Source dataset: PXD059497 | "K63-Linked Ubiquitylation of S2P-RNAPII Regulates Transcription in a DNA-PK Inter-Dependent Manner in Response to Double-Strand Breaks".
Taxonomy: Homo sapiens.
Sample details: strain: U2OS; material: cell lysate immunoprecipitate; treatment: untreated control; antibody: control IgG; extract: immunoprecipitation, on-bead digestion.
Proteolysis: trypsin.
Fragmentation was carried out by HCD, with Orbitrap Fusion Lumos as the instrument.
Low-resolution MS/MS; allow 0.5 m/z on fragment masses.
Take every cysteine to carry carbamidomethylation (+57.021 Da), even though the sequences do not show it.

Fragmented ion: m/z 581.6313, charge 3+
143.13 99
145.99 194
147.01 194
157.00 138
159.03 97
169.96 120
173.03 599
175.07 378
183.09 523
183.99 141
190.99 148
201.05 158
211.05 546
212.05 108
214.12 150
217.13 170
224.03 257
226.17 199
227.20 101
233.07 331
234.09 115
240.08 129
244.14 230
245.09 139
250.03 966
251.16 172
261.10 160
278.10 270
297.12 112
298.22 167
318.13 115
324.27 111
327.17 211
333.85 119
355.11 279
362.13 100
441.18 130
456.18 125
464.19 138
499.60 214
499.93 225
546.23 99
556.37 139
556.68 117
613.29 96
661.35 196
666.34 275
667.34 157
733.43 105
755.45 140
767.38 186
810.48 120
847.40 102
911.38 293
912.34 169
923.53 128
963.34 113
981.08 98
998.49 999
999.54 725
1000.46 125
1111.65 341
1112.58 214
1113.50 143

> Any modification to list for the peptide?
Nope.

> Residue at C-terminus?
It is arginine (R).

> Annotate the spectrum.
mz,ion
175.07,y1
250.03,a2
261.10,b2-NH3
278.10,b2
318.13,b3-NH3
333.85,y5++ or y9+++
441.18,y3
456.18,y8++
499.93,y9++
556.37,y10++
613.29,y11++
661.35,y12++
666.34,y5
667.34,y5 iso1
733.43,y14++
767.38,y6
911.38,y8
912.34,y8 iso1
998.49,y9
999.54,y9 iso1
1111.65,y10
1112.58,y10 iso1

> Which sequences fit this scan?
NYGSPLISGSTPKHER
Conf.: confident

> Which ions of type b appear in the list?
b2.

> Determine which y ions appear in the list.
y1, y3, y5, y6, y8, y9, y10, y11, y12 and y14.

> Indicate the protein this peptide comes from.
Mediator of RNA polymerase II transcription subunit 1 (MED1, Q15648), residues 1430 to 1445.

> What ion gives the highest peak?
The signal at m/z 998.49 corresponds to y9, namely the last 9 residues (SGSTPKHER), charge 1+.